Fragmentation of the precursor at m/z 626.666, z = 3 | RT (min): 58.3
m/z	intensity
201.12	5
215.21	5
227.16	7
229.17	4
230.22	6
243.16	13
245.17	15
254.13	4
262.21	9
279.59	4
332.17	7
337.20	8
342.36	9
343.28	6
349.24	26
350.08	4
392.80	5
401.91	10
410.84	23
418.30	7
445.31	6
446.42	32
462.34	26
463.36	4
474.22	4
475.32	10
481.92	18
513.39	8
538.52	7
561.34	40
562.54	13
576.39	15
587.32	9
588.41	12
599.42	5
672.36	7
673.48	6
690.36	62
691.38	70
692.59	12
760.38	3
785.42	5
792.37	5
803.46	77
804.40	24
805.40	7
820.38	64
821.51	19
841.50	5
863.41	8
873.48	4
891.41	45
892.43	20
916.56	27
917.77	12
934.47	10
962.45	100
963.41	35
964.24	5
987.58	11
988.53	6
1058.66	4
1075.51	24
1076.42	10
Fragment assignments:
y2 +SR 262.21
y3 +S 349.24
y4 +L 462.34
y5 +V 561.34
y6 +E 690.36
y7 +I 803.46
y8 +I 916.56
y9 +A 987.58
y10 +A 1058.66
b2 +[TMT6plex]-GM 418.30
b3 +G 475.32
b4 +T 576.39
b5 +D 691.38
b6 +E 820.38
b6^2 410.84
b7 +A 891.41
b7^2 446.42
b8 +A 962.45
b8^2 481.92
b9 +I 1075.51
b9^2 538.52
y2-NH3 245.17
y3-NH3 332.17
y4-NH3 445.31
y6-H2O 672.36
y7-H2O 785.42
b7-H2O 873.48
a6 792.37
a7 863.41
y3 M+1 350.08
y4 M+1 463.36
y5 M+1 562.54
y7 M+1 804.40
b6 M+1 821.51
b7 M+1 892.43
b8 M+1 963.41
y9 M+1 988.53
b9 M+1 1076.42
Match: [TMT6plex]-GMGTDEAAIIEVLSSR
Assignment confidence: confident
Alternative assignments: none
Formula: C76[13C]4H137N20[15N]O28S
Monoisotopic mass: 1876.9767 Da
Explained intensity: 83%
Protein: Annexin A13 (Anxa13, Q99JG3)
Protein's organism: Mus musculus

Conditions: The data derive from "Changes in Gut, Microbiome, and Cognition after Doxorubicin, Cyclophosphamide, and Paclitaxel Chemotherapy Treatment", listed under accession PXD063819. The sample derives from Mus musculus. The protease here was trypsin. Measured on Orbitrap Eclipse. MS2 resolution: low (0.5 m/z tolerance).